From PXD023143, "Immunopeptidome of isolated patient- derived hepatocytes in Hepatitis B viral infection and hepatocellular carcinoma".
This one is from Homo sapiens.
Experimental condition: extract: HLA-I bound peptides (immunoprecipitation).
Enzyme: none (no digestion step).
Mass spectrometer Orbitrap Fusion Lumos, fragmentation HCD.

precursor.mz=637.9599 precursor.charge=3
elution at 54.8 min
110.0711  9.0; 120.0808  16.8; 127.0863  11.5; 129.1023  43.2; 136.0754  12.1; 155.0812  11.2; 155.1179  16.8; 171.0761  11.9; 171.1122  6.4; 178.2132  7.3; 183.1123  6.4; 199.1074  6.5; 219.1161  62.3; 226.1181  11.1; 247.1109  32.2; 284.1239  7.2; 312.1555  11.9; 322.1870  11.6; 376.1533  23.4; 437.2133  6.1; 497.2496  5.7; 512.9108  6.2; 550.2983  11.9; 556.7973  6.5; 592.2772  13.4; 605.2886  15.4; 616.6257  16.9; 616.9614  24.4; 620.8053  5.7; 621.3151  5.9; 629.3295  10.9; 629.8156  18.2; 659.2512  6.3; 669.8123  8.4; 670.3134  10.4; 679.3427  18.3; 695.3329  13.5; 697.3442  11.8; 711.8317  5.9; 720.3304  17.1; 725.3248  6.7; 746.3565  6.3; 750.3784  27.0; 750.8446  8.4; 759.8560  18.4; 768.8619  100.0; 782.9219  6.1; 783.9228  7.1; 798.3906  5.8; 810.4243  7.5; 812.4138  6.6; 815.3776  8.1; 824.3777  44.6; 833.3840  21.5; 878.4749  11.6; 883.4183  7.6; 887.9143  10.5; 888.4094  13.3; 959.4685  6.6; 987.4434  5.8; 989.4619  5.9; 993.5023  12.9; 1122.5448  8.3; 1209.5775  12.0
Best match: M(+15.99)VEPTESEDKAELDRF - confident, 99%
Modifications: oxidation on M1
Molecular formula: C80H126N20O32S
Error: +0.6 ppm
Bond coverage: 13 of 15
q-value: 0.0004
Protein: Glycine dehydrogenase (decarboxylating), mitochondrial (GLDC, P23378)
Ions assigned:
* 120.0808 = Imm-F
* 171.1122 = int PT-28
* 183.1123 = b2-64
* 199.1074 = int PT
* 219.1161 = a2
* 247.1109 = b2
* 312.1555 = b3-64
* 322.1870 = y2
* 376.1533 = b3
* 437.2133 = y3
* 497.2496 = y8(2+)
* 512.9108 = y13(3+)
* 550.2983 = y4
* 605.2886 = y10(2+)
* 616.6257 = prec-64(3+)
* 616.9614 = prec-64(3+)+i
* 659.2512 = int PTESED
* 669.8123 = y11(2+)
* 670.3134 = y11(2+)+i
* 679.3427 = y5
* 711.8317 = y12-17(2+)
* 720.3304 = y12(2+)
* 750.3784 = y6
* 759.8560 = y13-18(2+)
* 768.8619 = y13(2+)
* 824.3777 = y14-18(2+)
* 833.3840 = y14(2+)
* 878.4749 = y7
* 993.5023 = y8
* 1122.5448 = y9
* 1209.5775 = y10